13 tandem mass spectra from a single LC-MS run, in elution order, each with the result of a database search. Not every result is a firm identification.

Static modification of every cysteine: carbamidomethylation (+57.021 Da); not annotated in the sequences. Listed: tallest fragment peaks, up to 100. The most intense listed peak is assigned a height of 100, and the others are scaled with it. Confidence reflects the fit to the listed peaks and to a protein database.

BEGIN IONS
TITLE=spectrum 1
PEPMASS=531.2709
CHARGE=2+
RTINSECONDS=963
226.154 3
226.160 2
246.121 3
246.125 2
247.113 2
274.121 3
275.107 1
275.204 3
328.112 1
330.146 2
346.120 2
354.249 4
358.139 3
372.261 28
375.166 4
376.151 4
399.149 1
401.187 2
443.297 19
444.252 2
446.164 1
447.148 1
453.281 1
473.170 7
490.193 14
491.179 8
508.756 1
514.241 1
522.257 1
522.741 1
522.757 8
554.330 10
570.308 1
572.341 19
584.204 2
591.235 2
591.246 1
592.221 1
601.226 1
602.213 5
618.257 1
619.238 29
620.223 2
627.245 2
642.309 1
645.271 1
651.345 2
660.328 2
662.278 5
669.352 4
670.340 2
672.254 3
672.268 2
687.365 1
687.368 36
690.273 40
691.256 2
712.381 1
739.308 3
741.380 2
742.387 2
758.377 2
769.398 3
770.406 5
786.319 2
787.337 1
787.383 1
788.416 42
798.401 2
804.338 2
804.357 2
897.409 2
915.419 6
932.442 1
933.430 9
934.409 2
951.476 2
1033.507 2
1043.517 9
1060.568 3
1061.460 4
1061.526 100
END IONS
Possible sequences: no confident match

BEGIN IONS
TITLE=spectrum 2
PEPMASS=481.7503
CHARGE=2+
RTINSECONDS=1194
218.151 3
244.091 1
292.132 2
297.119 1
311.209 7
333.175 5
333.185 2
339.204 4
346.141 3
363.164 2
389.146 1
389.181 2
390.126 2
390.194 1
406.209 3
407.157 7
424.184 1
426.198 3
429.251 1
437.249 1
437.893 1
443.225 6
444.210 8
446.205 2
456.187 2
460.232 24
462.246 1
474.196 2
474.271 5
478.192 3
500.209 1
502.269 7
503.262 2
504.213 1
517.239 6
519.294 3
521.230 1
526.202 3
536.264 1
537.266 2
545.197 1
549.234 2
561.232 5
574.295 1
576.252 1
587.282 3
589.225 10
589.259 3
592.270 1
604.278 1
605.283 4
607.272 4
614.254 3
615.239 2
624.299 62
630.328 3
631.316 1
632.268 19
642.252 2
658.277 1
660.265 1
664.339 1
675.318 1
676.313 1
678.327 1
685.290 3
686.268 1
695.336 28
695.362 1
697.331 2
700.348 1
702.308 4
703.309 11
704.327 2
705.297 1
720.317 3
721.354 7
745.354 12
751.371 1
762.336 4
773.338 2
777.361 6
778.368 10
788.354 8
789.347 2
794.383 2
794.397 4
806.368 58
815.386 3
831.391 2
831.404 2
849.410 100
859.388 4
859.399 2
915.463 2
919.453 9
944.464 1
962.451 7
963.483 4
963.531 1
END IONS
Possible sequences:
#1 LAT(-h2o)AYQDAK, probable
Chemical formula: C43H67N11O14
Share of listed intensity explained: 49%
Order taken from the database: A8-K9
Ions assigned: 849.410 y(8); 624.299 y(5); 695.336 y(6); 745.354 b(7); 778.368 y(7); 444.210 y(4)-NH3; 311.209 a(4); 407.157 int(YQD); 502.269 b(5); 443.225 y(4)-H2O; 474.271 a(5); 333.175 y(3); 607.272 y(5)-NH3; 339.204 b(4); 478.192 int(AYQD); 630.328 b(6); 218.151 y(2); 292.132 int(YQ); 363.164 int(AYQ); 446.205 int(T(-h2o)AYQ); 389.181 int(AT(-h2o)AY); 831.404 y(8)-H2O

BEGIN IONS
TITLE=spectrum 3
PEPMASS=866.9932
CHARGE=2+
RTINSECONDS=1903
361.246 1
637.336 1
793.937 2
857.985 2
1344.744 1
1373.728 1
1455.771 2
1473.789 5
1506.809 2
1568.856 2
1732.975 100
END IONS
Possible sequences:
#1 LLNSIT(-h2o)RPGSDHVTLK, outside chance
#2 LLNS(-h2o)ITRPGSDHVTLK, outside chance
#3 LLNSITRPGS(-h2o)DHVTLK, outside chance
#4 LLNSITRPGSD(-h2o)HVTLK, outside chance
Ions assigned for the first candidate: 1732.975 p; 1473.789 b(14); 1455.771 b(14)-H2O; 793.937 b(15)²⁺; 1568.856 b(15)-H2O; 857.985 p-H2O²⁺; 1506.809 y(14); 361.246 y(3); 637.336 b(12)²⁺

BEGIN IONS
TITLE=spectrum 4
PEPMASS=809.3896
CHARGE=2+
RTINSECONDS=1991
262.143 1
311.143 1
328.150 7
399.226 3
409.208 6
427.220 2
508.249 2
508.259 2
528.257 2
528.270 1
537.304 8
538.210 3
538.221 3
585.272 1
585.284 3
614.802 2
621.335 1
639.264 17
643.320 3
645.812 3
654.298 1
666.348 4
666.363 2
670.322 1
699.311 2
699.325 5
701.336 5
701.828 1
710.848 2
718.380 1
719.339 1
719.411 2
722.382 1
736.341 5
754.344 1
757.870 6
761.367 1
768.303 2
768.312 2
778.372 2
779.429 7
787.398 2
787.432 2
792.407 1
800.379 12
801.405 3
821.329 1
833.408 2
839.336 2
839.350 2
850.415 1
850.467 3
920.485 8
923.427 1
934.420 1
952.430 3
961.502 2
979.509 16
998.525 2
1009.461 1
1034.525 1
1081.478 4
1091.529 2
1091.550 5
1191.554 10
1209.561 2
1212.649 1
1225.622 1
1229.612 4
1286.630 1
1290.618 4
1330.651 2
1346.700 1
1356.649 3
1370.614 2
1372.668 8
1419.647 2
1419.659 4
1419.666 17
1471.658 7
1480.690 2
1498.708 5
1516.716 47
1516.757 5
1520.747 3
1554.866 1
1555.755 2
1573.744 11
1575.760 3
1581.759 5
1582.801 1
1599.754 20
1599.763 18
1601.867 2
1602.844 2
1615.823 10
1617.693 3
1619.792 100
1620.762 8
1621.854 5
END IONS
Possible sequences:
#1 TPEVD(-h2o)DEALEKFDK, uncertain
#2 TPEVDD(-h2o)EALEKFDK, uncertain
Source protein: Beta-lactoglobulin (LGB, P02754)
Residues: 141-154
Ions assigned for the first candidate: 1516.716 y(13); 1419.666 y(12); 639.264 b(6); 979.509 y(8); 800.379 p-H2O²⁺; 1191.554 y(10); 537.304 y(4); 1471.658 b(13); 779.429 y(6); 328.150 b(3); 409.208 y(3); 701.336 y(12)-H2O²⁺; 736.341 b(13)²⁺; 1498.708 y(13)-H2O; 1290.618 y(11); 666.348 y(5); 1081.478 b(10); 850.467 y(7); 952.430 b(9); 645.812 y(11)²⁺; 1356.649 b(12); 399.226 a(4); 768.303 b(7); 427.220 b(4); 1209.561 b(11); 839.336 b(8); 961.502 y(8)-H2O; 701.828 y(12)-NH3²⁺; 262.143 y(2); 934.420 b(9)-H2O; 821.329 b(8)-H2O

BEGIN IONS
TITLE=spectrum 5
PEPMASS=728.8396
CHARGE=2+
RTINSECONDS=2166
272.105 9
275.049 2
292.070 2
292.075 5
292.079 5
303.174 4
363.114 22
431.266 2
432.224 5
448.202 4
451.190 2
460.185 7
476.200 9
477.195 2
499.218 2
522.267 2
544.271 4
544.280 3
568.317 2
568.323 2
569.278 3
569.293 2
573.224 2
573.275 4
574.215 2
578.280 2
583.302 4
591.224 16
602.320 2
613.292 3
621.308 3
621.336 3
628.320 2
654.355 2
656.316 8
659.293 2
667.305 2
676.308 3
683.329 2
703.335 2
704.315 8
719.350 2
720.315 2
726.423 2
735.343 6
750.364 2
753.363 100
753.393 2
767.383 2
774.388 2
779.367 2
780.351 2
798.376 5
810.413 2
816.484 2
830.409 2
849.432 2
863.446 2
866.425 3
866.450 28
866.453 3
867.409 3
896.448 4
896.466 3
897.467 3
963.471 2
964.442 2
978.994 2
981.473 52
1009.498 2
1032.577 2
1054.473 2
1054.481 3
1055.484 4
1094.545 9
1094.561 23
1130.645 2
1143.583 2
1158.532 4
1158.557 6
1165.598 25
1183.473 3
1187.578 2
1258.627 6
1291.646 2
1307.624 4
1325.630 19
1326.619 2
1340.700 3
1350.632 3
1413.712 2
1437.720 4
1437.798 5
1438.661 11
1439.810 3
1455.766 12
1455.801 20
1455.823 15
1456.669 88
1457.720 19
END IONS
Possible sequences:
#1 MCAIDLPSHEQR, secure
Chemical formula: C59H97N19O20S2
Share of listed intensity explained: 63%
Source protein: L-lysine-epsilon aminotransferase (D1632_10560, A0A3M7LD68)
Residues: 381-392
Order taken from the database: Q11-R12
Ions assigned: 753.363 y(6); 1456.669 p; 981.473 y(8); 866.450 y(7); 1165.598 y(10); 1094.561 y(9); 363.114 b(3); 1325.630 y(11); 591.224 b(5); 476.200 b(4); 656.316 y(5); 704.315 b(6); 460.185 int(CAID); 735.343 y(6)-H2O; 432.224 y(3); 292.079 b(2); 583.302 y(10)²⁺; 303.174 y(2); 1307.624 y(11)-H2O; 448.202 a(4); 569.278 y(4); 849.432 y(7)-NH3; 964.442 y(8)-NH3; 573.224 b(5)-H2O; 963.471 y(8)-H2O; 720.315 p-NH3²⁺

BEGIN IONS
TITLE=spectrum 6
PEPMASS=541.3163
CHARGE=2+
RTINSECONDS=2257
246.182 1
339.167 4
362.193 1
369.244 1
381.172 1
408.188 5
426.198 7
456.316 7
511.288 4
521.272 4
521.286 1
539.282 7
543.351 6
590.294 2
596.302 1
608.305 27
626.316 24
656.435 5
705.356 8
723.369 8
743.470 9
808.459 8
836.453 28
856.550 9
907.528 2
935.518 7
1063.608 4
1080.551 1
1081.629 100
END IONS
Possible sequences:
#1 QD(-h2o)LSISPIVK, probable
Chemical formula: C49H84N12O15
Share of listed intensity explained: 96%
Source protein: Type IX secretion system membrane protein PorP/SprF (D1632_05115, A0A3M7LFM6)
Residues: 260-269
Order taken from the database: Q1-D2
Ions assigned: 1081.629 p; 836.453 b(8); 608.305 b(6)-H2O; 626.316 b(6); 743.470 y(7); 856.550 y(8); 808.459 a(8); 723.369 b(7); 705.356 b(7)-H2O; 539.282 b(5); 935.518 b(9); 426.198 b(4); 456.316 y(4); 543.351 y(5); 656.435 y(6); 408.188 b(4)-H2O; 521.272 b(5)-H2O; 339.167 b(3); 511.288 a(5); 907.528 a(9); 246.182 y(2)

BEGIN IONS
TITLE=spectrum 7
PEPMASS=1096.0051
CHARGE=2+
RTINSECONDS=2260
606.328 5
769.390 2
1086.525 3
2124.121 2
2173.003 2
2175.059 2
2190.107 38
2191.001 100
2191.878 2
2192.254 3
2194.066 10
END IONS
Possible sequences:
#1 AAGN(deam)ENEDVAEHLAYPTNFK, outside chance
#2 AAGNEN(deam)EDVAEHLAYPTNFK, outside chance
#3 AAGNENEDVAEHLAYPTNFK with an M+1 precursor, outside chance
Ions assigned for the first candidate: 2191.001 p; 606.328 y(5); 769.390 y(6)

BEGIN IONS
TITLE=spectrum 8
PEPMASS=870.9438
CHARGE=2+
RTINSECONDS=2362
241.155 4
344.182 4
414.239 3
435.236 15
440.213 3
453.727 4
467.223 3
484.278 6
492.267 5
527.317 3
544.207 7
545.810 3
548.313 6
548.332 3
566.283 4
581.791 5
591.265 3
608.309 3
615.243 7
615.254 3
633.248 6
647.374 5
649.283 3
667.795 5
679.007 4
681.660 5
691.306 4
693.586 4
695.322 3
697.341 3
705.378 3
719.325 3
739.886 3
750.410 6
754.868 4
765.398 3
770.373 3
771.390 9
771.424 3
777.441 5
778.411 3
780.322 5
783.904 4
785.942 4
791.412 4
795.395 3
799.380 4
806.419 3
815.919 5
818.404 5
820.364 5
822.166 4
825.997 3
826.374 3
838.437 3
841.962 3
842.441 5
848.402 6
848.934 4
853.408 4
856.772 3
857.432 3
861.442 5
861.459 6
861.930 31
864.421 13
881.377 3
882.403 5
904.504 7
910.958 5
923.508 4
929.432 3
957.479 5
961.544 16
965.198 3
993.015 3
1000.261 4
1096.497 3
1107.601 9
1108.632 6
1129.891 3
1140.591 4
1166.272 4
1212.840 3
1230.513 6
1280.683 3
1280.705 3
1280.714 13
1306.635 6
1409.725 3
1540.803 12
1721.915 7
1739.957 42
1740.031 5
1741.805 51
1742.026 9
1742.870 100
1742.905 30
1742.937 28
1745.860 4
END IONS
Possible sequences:
#1 Q(deam)AMETAFGKEVLPYR, probable
Chemical formula: C78H121N19O24S
Share of listed intensity explained: 18%
Order taken from the database: T5-A6, G8-V11, P13-R15
Ions assigned: 861.930 p-H2O²⁺; 961.544 y(8); 435.236 y(3); 1540.803 y(13); 544.207 b(5)-H2O; 615.243 b(6)-H2O; 633.248 b(6); 548.313 y(4); 1306.635 b(12); 1108.632 y(9); 780.322 b(7); 705.378 y(12)²⁺; 806.419 y(14)²⁺; 1280.705 y(11); 1409.725 y(12); 545.810 y(9)-H2O²⁺

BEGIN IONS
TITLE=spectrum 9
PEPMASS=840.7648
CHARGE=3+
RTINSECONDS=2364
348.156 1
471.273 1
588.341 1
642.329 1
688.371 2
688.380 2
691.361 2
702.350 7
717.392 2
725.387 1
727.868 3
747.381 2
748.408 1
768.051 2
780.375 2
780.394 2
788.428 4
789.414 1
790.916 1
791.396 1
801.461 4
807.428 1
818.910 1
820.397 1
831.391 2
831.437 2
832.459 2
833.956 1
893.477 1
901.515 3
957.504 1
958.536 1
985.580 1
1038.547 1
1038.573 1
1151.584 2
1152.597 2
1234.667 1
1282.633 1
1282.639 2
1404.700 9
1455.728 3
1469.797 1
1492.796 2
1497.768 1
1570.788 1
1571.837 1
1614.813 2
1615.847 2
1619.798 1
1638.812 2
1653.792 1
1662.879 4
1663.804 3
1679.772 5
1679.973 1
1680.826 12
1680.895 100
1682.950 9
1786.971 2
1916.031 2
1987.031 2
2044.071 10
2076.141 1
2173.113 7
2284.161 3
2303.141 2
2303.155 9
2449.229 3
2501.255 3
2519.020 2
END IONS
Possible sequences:
#1 AFEEGAETLSKEQ(deam)NAILAGRQEK, uncertain
#2 AFEEGAETLSKEQN(deam)AILAGRQEK, outside chance
Ions assigned for the first candidate: 2044.071 y(19); 2173.113 y(20); 801.461 y(7); 2284.161 y(21)-H2O; 2449.229 y(22); 688.371 y(6); 1786.971 y(16); 1151.584 y(21)²⁺; 348.156 b(3); 985.580 y(9)

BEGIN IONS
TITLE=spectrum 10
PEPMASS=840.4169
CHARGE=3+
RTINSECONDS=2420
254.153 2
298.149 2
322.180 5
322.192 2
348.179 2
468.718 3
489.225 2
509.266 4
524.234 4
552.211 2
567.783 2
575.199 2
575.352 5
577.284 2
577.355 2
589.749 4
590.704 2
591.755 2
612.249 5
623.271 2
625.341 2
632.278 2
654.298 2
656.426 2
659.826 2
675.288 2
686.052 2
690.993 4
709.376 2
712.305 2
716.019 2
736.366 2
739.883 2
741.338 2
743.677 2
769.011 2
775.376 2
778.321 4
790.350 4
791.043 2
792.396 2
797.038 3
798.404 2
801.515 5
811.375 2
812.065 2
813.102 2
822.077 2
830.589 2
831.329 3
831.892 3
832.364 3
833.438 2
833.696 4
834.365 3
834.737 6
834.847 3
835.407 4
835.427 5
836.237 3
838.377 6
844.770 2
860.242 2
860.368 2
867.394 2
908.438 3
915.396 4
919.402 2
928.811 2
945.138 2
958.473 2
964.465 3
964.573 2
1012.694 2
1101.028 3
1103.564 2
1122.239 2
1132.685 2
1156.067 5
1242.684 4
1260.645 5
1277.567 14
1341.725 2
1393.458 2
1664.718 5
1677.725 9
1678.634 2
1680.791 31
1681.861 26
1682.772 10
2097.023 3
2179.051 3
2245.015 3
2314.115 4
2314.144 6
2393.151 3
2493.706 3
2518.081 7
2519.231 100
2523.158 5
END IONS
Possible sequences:
#1 AHLTDDQ(deam)HQMVYDYLISVNKK, favoured
#2 AHLTDDQHQ(deam)MVYDYLISVNKK, outside chance
Source protein: Cytochrome C (D1631_04240, A0A3M7TCC1)
Residues: 75-95
Ions assigned for the first candidate: 2519.231 p; 1277.567 b(11); 834.737 p-NH3³⁺; 575.352 y(5); 1156.067 y(19)²⁺; 801.515 y(7); 1242.684 y(10); 589.749 b(10)²⁺; 524.234 b(9)²⁺; 778.321 b(13)²⁺; 2097.023 y(17); 2245.015 b(19); 964.573 y(8); 1341.725 y(11); 322.192 b(3); 712.305 b(12)-NH3²⁺; 919.402 b(8); 792.396 y(13)-NH3²⁺

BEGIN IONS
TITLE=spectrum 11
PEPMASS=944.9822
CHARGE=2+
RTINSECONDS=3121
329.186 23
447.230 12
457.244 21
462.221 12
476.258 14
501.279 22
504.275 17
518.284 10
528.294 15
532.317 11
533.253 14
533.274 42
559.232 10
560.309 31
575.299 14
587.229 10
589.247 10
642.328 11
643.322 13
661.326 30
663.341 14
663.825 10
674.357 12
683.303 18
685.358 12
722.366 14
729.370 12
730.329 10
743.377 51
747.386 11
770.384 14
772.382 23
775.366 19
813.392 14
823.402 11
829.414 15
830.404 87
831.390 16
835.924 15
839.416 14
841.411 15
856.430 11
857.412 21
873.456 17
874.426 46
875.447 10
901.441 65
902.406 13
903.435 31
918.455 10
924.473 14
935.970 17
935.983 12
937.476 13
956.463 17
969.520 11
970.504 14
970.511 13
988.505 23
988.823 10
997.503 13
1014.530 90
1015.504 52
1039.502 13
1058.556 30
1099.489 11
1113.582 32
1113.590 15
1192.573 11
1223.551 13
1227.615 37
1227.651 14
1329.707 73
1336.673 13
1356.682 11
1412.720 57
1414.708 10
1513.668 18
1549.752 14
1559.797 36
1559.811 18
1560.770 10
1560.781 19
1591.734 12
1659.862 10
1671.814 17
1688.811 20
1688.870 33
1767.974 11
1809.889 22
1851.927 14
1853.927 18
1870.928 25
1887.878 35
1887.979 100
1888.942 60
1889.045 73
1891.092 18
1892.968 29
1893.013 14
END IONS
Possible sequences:
#1 SLQFGQNVLASTNAYFK with an M+1 precursor, probable
Chemical formula: C86H130N22O26
Share of listed intensity explained: 35%
Order taken from the database: S1-Q3, N13-A14, Y15-K17
Ions assigned: 1014.530 y(9); 830.404 y(7); 901.441 y(8); 1412.720 y(13); 743.377 y(6); 874.426 b(8); 533.274 b(5); 1559.797 y(14); 1058.556 b(10); 661.326 b(6); 329.186 b(3); 457.244 y(3); 857.412 b(8)-NH3; 775.366 b(7); 935.970 p-NH3²⁺; 835.924 y(15)-NH3²⁺; 1113.590 y(10); 813.392 y(7)-NH3; 476.258 b(4); 970.504 b(9)-NH3; 1227.651 y(11); 643.322 b(6)-H2O; 997.503 y(9)-NH3; 856.430 b(8)-H2O; 969.520 b(9)-H2O; 642.328 y(5); 1414.708 b(14)-NH3

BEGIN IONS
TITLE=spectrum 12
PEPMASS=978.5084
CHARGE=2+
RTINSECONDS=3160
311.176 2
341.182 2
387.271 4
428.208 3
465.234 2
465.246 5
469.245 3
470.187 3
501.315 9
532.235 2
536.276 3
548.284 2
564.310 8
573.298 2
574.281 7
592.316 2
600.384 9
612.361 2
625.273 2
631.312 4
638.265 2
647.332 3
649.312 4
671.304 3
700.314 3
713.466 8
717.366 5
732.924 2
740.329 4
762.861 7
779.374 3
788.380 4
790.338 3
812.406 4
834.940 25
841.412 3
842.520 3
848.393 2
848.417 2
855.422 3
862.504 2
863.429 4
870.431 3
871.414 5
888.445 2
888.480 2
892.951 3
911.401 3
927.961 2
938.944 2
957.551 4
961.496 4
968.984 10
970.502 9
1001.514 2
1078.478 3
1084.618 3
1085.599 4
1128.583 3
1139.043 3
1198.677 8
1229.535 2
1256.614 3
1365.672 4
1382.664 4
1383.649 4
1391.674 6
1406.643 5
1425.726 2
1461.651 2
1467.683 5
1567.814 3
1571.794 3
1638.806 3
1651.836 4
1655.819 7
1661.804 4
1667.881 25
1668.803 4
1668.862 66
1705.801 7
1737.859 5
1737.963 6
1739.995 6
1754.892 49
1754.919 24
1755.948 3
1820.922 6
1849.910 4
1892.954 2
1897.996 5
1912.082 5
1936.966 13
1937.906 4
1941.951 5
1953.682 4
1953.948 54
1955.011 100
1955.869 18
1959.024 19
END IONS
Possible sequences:
#1 SLSPDGNSIQN(deam)EIVNVIR, favoured
#2 SLSPDGNSIQ(deam)NEIVNVIR, outside chance
Source protein: Serine protease (D1632_04990, A0A3M7LCP5)
Residues: 89-106
Ions assigned for the first candidate: 1668.862 y(15); 834.940 y(15)²⁺; 600.384 y(5); 501.315 y(4); 713.466 y(6); 1198.677 y(10); 871.414 b(9); 1737.859 y(16)-H2O; 1085.599 y(9); 740.329 b(8)-H2O; 387.271 y(3); 1668.803 b(16); 1651.836 y(15)-NH3; 957.551 y(8); 1571.794 y(14); 842.520 y(7); 671.304 b(7)

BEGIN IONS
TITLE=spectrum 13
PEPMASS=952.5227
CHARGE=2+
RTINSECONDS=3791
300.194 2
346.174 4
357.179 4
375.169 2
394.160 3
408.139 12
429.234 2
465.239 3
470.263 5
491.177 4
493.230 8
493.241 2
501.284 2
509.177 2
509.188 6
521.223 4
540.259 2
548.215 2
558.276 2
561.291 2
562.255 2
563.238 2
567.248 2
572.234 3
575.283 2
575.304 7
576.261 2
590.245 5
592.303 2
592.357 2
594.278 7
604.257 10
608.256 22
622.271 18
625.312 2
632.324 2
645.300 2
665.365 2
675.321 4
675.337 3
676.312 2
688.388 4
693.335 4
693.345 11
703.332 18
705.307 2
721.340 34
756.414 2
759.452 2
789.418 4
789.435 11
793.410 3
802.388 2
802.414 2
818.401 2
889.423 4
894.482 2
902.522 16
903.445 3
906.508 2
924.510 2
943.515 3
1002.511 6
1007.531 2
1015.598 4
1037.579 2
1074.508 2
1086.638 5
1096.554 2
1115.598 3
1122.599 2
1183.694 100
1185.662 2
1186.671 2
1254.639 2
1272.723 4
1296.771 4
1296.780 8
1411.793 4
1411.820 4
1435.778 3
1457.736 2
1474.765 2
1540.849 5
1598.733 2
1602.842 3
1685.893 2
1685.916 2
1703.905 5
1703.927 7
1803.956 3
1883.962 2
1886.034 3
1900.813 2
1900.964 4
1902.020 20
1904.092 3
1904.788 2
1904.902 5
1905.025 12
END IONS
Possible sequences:
#1 VSLINDGPVTIVMDSITK with an M+2 precursor, uncertain
Ions assigned: 1902.020 p; 1602.842 y(15); 793.410 y(7); 1186.671 y(11)-H2O 13C; 1185.662 y(11)-H2O; 300.194 b(3); 625.312 b(6)-NH3; 906.508 y(8); 1007.531 y(9)

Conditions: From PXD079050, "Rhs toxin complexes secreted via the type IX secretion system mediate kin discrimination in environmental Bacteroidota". The sample material stems from Chryseobacterium nematophagum. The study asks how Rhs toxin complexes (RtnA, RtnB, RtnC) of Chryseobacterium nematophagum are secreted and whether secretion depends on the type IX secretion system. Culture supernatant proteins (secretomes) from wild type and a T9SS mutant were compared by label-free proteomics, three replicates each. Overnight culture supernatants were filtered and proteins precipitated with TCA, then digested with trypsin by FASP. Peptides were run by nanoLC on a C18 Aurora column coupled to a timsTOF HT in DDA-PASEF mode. Experimental condition: material: culture supernatant (secreted proteins); time: overnight culture; extract: TCA precipitation. The peptides result from digestion with trypsin. Measurements were performed with timsTOF HT as the instrument.